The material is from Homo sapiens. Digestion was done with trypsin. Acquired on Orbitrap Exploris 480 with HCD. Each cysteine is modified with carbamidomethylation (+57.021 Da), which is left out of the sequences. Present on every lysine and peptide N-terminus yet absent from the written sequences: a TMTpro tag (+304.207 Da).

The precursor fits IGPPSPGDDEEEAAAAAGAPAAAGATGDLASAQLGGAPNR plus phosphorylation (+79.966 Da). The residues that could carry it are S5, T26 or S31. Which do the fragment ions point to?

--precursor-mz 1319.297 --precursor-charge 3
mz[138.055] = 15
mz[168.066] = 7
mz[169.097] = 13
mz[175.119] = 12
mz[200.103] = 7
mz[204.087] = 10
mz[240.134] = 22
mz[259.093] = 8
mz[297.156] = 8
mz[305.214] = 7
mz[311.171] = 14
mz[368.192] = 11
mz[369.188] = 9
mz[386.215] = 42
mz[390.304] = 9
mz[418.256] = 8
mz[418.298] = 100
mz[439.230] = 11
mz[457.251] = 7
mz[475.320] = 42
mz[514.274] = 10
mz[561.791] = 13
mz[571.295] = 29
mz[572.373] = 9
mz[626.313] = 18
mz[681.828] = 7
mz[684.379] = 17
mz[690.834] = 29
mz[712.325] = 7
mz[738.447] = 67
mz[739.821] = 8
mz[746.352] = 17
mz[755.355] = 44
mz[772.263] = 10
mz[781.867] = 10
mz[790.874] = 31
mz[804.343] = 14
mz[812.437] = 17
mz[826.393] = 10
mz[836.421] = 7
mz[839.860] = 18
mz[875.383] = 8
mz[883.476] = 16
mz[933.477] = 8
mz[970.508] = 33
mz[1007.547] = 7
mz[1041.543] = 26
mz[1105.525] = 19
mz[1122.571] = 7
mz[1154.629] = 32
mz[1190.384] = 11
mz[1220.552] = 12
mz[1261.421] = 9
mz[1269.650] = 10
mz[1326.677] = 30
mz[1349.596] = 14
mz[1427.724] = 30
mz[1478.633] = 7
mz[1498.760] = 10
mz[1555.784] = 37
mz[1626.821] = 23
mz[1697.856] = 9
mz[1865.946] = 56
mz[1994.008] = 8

What is seen for y(15) at 1427.724, y(17) at 1555.784 and y(21) at 1865.946 fits S5 and does not fit T26. S5 accounts for y(10) at 970.508, y(17) at 1555.784 and y(21) at 1865.946, which S31 cannot do. Answer: S5 (IGPPS[Phospho]PGDDEEEAAAAAGAPAAAGATGDLASAQLGGAPNR).

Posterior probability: 99%
Fragment ions: 175.119 (y(1)), 386.215 (y(3)), 457.251 (y(4)), 514.274 (y(5)), 571.295 (y(6)), 684.379 (y(7)), 812.437 (y(8)), 883.476 (y(9)), 970.508 (y(10)), 1041.543 (y(11)), 1154.629 (y(12)), 1269.650 (y(13)), 1326.677 (y(14)), 1427.724 (y(15)), 1498.760 (y(16)), 1555.784 (y(17)), 1626.821 (y(18)), 1697.856 (y(19)), 1865.946 (y(21)), 1994.008 (y(23)), 418.298 (b(1)), 475.320 (b(2)), 572.373 (b(3)), 836.421 (b(5)), 933.477 (b(6)), 1105.525 (b(8)), 1220.552 (b(9)), 1349.596 (b(10)), 1478.633 (b(11)), 369.188 (y(3)-NH3), 738.447 (b(5)-H3PO4), 1007.547 (b(8)-H3PO4), 1122.571 (b(9)-H3PO4), 390.304 (a(1)), 169.097 (int AP), 200.103 (int AQ), 240.134 (int APA), 259.093 (int EE), 297.156 (int AGAP), 311.171 (int APAA), 368.192 (int PAAAG), 439.230 (int PAAAGA), 305.214 (cleaved tag)